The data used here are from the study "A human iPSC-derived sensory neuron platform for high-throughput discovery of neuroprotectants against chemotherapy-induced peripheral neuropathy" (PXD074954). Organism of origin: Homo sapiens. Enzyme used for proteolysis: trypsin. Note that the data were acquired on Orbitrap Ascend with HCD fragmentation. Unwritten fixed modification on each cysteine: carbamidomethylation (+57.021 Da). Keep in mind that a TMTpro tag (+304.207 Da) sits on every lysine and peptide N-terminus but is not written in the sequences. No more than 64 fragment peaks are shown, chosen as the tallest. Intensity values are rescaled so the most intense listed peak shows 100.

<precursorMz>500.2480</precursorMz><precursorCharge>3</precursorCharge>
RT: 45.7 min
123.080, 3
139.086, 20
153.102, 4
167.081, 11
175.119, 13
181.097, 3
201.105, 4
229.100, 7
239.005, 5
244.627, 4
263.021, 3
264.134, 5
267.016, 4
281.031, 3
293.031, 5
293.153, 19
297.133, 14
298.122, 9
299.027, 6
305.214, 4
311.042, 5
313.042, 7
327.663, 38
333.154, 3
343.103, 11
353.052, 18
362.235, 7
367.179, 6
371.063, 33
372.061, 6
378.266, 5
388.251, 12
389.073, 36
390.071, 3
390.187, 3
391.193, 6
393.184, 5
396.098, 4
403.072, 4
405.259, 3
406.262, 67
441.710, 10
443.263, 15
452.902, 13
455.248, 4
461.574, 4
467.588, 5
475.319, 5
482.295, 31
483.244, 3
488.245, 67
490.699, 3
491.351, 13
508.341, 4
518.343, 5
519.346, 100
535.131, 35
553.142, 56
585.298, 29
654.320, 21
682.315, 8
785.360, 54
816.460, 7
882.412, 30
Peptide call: TLPMS[Phospho]PPSER [very strong, 99%]
Formula: C55[13C]7H105N14[15N]2O22PS
Monoisotopic mass: 1497.7223 Da
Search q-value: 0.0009
Protein: Zinc finger and BTB domain-containing protein 5 (ZBTB5, O15062)
Residues: 123-132
Species: Homo sapiens
Measured neutral mass: 1497.722 Da
Residues whose order the peaks leave open: P3-S5, S8-E9
Interpreted peaks:
123.080, 3 = ?
139.086, 20 = ?
153.102, 4 = ?
167.081, 11 = ?
175.119, 13 = y1
181.097, 3 = ?
201.105, 4 = internal-PM-28
229.100, 7 = internal-PM
239.005, 5 = ?
244.627, 4 = y4^2
263.021, 3 = ?
264.134, 5 = ?
267.016, 4 = ?
281.031, 3 = ?
293.031, 5 = ?
293.153, 19 = y5^2
297.133, 14 = ?
298.122, 9 = ?
299.027, 6 = ?
305.214, 4 = cleaved tag
311.042, 5 = ?
313.042, 7 = ?
327.663, 38 = y6-98^2
333.154, 3 = ?
343.103, 11 = ?
353.052, 18 = ?
362.235, 7 = ?
367.179, 6 = ?
371.063, 33 = ?
372.061, 6 = ?
378.266, 5 = a1
388.251, 12 = ?
389.073, 36 = ?
390.071, 3 = ?
390.187, 3 = ?
391.193, 6 = y3
393.184, 5 = y7-98^2
396.098, 4 = internal-PMS[Phospho]
403.072, 4 = ?
405.259, 3 = ?
406.262, 67 = b1
441.710, 10 = y8-98^2
443.263, 15 = ?
452.902, 13 = ?
455.248, 4 = ?
461.574, 4 = ?
467.588, 5 = parent-98^3
475.319, 5 = ?
482.295, 31 = ?
483.244, 3 = ?
488.245, 67 = y4
490.699, 3 = y8^2
491.351, 13 = a2
508.341, 4 = ?
518.343, 5 = ?
519.346, 100 = b2
535.131, 35 = ?
553.142, 56 = ?
585.298, 29 = y5
654.320, 21 = y6-98
682.315, 8 = ?
785.360, 54 = y7-98
816.460, 7 = b5-98
882.412, 30 = y8-98